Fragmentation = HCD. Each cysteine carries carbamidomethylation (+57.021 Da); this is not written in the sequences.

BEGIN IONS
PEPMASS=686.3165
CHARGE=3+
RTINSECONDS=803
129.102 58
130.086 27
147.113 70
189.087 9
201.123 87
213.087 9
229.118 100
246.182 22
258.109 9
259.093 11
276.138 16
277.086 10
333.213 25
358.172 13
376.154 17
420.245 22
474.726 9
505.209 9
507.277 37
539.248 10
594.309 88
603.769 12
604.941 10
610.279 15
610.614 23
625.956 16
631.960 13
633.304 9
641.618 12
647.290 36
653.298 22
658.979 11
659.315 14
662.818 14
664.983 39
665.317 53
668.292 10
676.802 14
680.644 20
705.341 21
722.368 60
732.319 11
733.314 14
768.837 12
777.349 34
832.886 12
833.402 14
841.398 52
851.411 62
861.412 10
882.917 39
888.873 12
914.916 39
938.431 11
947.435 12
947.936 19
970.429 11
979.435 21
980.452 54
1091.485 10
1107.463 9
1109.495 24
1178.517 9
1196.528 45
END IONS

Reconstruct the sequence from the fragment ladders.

The precursor appears at m/z 686.3165 with charge 3+; its neutral mass is 2055.928 Da.

y ions read from the C-terminal end; the starting point is water plus a proton (19.018):
y1 147.113: +128.095 = K
y2 246.182: +99.069 = V
y3 333.213: +87.031 = S
y4 420.245: +87.032 = S
y5 507.277: +87.032 = S
y6 594.309: +87.032 = S
y7 722.368: +128.059 = Q
y8 851.411: +129.043 = E
y9 980.452: +129.041 = E
y10 1109.495: +129.043 = E
y11 1196.528: +87.033 = S
MH+ - last y ion: 860.41 = unidentified residues

b-ion ladder, read starting at the N-terminus, from a single proton (1.007):
b2 229.118: +228.111 = possibly D + L/I, or E + V, or M + P
b3 376.154: +147.036 = M(+15.99)
b? 733.314: +357.160 = unidentified residues
b? 861.412: +128.098 = K

Putting the steps together: [228.111 Da]M[+15.9949][357.160 Da]KSEEEQSSSSVK. This is not a full sequence.

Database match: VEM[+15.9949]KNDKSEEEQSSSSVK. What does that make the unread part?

228.111: VE, 228.111 by calculation
357.160: KND, 357.165 by calculation
The whole peptide comes to 2055.927 Da, against 2055.928 measured.

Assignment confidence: 99%
Fragment annotation:
m/z 147.113: y1
m/z 246.182: y2
m/z 333.213: y3
m/z 420.245: y4
m/z 507.277: y5
m/z 594.309: y6
m/z 722.368: y7
m/z 851.411: y8
m/z 980.452: y9
m/z 1109.495: y10
m/z 1196.528: y11
m/z 662.818: y12^2
m/z 777.349: y14^2
m/z 841.398: y15^2
m/z 914.916: y16^2
m/z 610.279: y16^3
m/z 979.435: y17^2
m/z 653.298: y17^3
m/z 229.118: b2
m/z 376.154: b3
m/z 733.314: b6
m/z 861.412: b7
m/z 474.726: b8^2
m/z 539.248: b9^2
m/z 603.769: b10^2
m/z 668.292: b11^2
m/z 732.319: b12^2
m/z 129.102: y1-H2O
m/z 130.086: y1-NH3
m/z 705.341: y7-NH3
m/z 833.402: y8-H2O
m/z 1091.485: y10-H2O
m/z 1178.517: y11-H2O
m/z 768.837: y14-NH3^2
m/z 832.886: y15-NH3^2
m/z 882.917: y16-CH4SO^2
m/z 947.435: y17-CH4SO^2
m/z 970.429: y17-H2O^2
m/z 201.123: a2
m/z 664.983: parent-CH4SO^3
m/z 680.644: parent-NH3^3
m/z 258.109: internal EQ
m/z 259.093: internal EE
m/z 276.138: internal M[+15.9949]K
m/z 277.086: internal EM[+15.9949]
m/z 358.172: internal KND
m/z 505.209: internal M[+15.9949]KND
m/z 610.614: y16^3 M+1
m/z 665.317: parent-CH4SO^3 M+1
m/z 947.936: y17-CH4SO^2 M+1